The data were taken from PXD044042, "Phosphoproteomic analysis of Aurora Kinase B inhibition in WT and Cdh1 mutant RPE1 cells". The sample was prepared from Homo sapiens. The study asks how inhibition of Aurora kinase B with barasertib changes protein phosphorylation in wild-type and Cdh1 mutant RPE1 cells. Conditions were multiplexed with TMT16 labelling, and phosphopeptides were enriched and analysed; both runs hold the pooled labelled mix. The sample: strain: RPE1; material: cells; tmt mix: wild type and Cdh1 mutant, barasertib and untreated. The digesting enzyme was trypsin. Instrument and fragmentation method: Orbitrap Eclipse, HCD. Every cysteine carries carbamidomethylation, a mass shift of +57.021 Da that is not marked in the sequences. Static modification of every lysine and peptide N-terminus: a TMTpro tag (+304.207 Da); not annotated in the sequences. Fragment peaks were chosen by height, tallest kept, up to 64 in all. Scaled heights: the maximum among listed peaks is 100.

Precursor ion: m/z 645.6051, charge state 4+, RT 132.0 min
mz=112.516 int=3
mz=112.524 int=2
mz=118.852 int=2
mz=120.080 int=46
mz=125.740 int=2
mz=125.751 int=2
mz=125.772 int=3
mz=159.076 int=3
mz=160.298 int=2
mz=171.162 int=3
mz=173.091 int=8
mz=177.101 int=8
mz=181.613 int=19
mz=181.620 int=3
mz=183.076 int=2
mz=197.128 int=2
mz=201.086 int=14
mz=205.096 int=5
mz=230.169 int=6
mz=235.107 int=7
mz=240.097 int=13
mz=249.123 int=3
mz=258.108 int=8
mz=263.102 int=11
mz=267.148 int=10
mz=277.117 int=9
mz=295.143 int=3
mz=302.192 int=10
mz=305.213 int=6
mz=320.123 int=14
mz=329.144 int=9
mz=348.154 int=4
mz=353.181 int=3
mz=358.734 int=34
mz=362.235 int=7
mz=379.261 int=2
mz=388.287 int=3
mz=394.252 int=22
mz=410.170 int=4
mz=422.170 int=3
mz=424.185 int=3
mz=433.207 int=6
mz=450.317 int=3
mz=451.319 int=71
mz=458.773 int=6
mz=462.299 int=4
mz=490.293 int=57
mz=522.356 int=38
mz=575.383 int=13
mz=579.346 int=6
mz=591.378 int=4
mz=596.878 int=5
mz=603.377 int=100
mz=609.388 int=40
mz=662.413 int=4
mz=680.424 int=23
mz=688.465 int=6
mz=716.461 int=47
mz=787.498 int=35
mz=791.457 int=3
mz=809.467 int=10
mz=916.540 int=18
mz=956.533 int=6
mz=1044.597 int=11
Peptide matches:
#1 GQLLAEQLGFDFFEASAK	99%
Mods: only the fixed ones
Precursor mass error: -0.6 ppm
Intensity explained: 82%
Cleavages seen: 13 of 17
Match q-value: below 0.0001
Source protein: Ras-related protein Rab-3B (RAB3B, P20337)
Position in protein: 150-167
Precursor neutral mass: 2578.391 Da
Order taken from the database: L8-F12
Peak identities:
mz=112.516 int=3 <?>
mz=112.524 int=2 <?>
mz=118.852 int=2 <?>
mz=120.080 int=46 <immonium F>
mz=125.740 int=2 <?>
mz=125.751 int=2 <?>
mz=125.772 int=3 <?>
mz=159.076 int=3 <internal AS>
mz=160.298 int=2 <?>
mz=171.162 int=3 <?>
mz=173.091 int=8 <internal AE-CO>
mz=177.101 int=8 <internal GF-CO>
mz=181.613 int=19 <?>
mz=181.620 int=3 <?>
mz=183.076 int=2 <internal AE-H2O>
mz=197.128 int=2 <?>
mz=201.086 int=14 <internal AE>
mz=205.096 int=5 <internal GF>
mz=230.169 int=6 <?>
mz=235.107 int=7 <internal FD-CO>
mz=240.097 int=13 <internal EQ-H2O>
mz=249.123 int=3 <internal FE-CO>
mz=258.108 int=8 <internal EQ>
mz=263.102 int=11 <internal FD>
mz=267.148 int=10 <internal FF-CO>
mz=277.117 int=9 <internal FE>
mz=295.143 int=3 <internal FF>
mz=302.192 int=10 <?>
mz=305.213 int=6 <intact tag>
mz=320.123 int=14 <internal GFD>
mz=329.144 int=9 <internal AEQ>
mz=348.154 int=4 <internal FEA>
mz=353.181 int=3 <?>
mz=358.734 int=34 <?>
mz=362.235 int=7 <b1+>
mz=379.261 int=2 <?>
mz=388.287 int=3 <?>
mz=394.252 int=22 <?>
mz=410.170 int=4 <internal FDF>
mz=422.170 int=3 <?>
mz=424.185 int=3 <internal FFE>
mz=433.207 int=6 <internal LGFD>
mz=450.317 int=3 <?>
mz=451.319 int=71 <y1+>
mz=458.773 int=6 <?>
mz=462.299 int=4 <a2+>
mz=490.293 int=57 <b2+>
mz=522.356 int=38 <y2+>
mz=575.383 int=13 <a3+>
mz=579.346 int=6 <?>
mz=591.378 int=4 <y3-H2O+>
mz=596.878 int=5 <?>
mz=603.377 int=100 <b3+>
mz=609.388 int=40 <y3+>
mz=662.413 int=4 <y4-H2O+>
mz=680.424 int=23 <y4+>
mz=688.465 int=6 <a4+>
mz=716.461 int=47 <b4+>
mz=787.498 int=35 <b5+>
mz=791.457 int=3 <y5-H2O+>
mz=809.467 int=10 <y5+>
mz=916.540 int=18 <b6+>
mz=956.533 int=6 <y6+>
mz=1044.597 int=11 <b7+>